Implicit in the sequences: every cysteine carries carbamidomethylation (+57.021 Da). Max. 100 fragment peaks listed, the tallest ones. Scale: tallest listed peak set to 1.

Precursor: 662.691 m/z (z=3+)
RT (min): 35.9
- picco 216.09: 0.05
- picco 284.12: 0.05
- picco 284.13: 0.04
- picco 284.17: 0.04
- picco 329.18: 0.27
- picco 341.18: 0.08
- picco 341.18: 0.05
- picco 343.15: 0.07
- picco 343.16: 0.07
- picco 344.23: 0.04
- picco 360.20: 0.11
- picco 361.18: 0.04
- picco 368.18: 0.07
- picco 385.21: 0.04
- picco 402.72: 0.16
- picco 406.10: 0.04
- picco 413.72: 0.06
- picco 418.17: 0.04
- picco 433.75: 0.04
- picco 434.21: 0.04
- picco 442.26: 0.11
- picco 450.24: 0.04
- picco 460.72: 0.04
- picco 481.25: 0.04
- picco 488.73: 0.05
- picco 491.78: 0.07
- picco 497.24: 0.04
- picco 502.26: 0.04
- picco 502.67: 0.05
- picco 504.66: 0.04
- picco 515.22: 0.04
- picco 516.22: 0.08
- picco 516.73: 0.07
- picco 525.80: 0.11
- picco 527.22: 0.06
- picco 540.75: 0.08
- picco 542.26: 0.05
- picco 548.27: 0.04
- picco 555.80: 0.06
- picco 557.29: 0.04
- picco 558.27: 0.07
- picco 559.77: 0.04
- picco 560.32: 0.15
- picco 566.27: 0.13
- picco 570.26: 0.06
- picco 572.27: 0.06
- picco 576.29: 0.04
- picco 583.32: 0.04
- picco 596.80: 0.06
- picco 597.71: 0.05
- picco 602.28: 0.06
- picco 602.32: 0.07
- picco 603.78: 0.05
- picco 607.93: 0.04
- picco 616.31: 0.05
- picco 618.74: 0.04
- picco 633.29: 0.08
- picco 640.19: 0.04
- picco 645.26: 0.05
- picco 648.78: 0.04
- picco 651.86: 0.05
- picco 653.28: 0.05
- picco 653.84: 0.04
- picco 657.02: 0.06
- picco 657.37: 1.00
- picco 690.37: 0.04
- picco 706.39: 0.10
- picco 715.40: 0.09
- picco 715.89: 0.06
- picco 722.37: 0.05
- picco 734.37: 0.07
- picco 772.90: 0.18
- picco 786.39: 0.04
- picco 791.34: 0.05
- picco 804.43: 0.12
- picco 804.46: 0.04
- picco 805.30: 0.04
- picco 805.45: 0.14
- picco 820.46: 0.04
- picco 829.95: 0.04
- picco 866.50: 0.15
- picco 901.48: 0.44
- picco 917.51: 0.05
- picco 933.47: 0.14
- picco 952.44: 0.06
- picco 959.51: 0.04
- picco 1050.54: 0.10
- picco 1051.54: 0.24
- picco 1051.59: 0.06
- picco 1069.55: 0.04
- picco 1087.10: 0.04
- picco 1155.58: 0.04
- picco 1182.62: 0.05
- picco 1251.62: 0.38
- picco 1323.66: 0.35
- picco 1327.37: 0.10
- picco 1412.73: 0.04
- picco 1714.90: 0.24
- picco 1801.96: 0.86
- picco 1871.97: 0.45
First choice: IASGLDPDKATIFPQSAVR
Assignment confidence: very strong, 99%
Modified residues: none | Calculated monoisotopic mass: 1985.0582 Da | Explained intensity: 44% | Bond coverage: 9 of 18 | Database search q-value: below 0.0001 | From protein: Tryptophan--tRNA ligase (trpS, Q9AC05) | Protein's organism: Caulobacter vibrioides
Annotation: 216.09 = internal QS | 329.18 = b4 | 402.72 = y7(2+) | 442.26 = b5 | 557.29 = b6 | 560.32 = y5 | 583.32 = b12-NH3(2+) | 657.02 = precursor-NH3(3+) | 657.37 = y6 | 706.39 = y13-H2O(2+) | 715.40 = y13(2+) | 772.90 = y14(2+) | 804.43 = y7 | 820.46 = y15-H2O(2+) | 901.48 = y17(2+) | 917.51 = y8 | 1051.54 = b11-H2O | 1069.55 = b11 | 1182.62 = b12 | 1412.73 = y13-NH3 | 1714.90 = y16 | 1801.96 = y17

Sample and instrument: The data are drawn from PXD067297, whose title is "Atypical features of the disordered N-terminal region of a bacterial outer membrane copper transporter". Sample source (organism): Caulobacter vibrioides NA1000. Caulobacter vibrioides strains with mutated or truncated PcoB (outer membrane copper transporter) and PcoA were compared by proteomics of periplasmic/outer membrane fractions. The study asks how the PcoB N-terminal domain affects PcoA and PcoB abundance and stability. The sample: strain: NA1000; medium: PYE. Digestion of the proteins employed trypsin. Note that the instrument was timsTOF Pro.